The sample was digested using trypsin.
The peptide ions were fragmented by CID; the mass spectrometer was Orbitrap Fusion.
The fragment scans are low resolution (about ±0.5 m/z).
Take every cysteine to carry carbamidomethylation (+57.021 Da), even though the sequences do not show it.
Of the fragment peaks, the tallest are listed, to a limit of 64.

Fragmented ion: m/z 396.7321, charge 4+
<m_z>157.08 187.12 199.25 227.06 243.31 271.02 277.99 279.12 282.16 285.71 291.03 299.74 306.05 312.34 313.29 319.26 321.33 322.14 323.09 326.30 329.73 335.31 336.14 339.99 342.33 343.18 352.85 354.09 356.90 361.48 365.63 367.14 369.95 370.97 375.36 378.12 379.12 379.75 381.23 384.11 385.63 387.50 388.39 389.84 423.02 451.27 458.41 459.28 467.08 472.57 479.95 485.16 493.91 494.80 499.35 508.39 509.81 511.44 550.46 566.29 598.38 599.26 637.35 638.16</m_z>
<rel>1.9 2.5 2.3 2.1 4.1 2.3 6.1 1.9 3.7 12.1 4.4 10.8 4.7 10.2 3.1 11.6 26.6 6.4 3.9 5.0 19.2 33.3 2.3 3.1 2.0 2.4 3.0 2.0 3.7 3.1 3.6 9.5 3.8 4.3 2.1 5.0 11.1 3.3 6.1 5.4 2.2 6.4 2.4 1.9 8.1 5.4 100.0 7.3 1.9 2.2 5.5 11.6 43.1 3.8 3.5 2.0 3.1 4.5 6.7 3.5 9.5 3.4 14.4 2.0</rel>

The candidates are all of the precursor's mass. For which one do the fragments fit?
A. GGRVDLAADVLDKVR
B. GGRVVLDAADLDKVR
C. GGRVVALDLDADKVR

A, sequence GGRVDLAADVLDKVR. b and y ions matched: 18 for A, 4 for B and 3 for C.

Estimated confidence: 0.99
Peaks accounted for:
- y8^2, 458.41
- y9^2, 493.91
- b7^2, 335.31
- y9^3, 329.73
- b5, 485.16
- b6^2, 299.74
- b6, 598.38
- y7^2, 423.02
- b6+i, 599.26